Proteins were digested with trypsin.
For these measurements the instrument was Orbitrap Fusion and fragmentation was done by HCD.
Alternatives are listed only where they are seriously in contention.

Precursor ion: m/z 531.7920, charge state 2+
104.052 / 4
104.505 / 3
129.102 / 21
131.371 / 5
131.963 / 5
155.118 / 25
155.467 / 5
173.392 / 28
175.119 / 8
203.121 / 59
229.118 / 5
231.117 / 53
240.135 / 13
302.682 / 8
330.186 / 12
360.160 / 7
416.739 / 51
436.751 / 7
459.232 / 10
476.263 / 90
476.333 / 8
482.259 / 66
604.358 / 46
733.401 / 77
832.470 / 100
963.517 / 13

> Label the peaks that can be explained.
y(1) +R at 175.119; y(4) +PFG at 476.263; y(5) +K at 604.358; y(5) 2+ at 302.682; y(6) +E at 733.401; y(7) +V at 832.470; y(7) 2+ at 416.739; y(8) +M at 963.517; y(8) 2+ at 482.259; b(2) +VM at 231.117; b(3) +V at 330.186; b(4) +E at 459.232; a(2) at 203.121; int(VE) at 229.118; int(MVE) at 360.160; immonium M at 104.052

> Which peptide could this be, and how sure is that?
VMVEKPFGR (99%)

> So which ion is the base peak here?
The m/z 832.470 peak is y(7), meaning the last 7 residues (VEKPFGR), charge 1+.

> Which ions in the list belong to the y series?
y1, y4, y5, y6, y7 and y8.

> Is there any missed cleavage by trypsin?
It has none.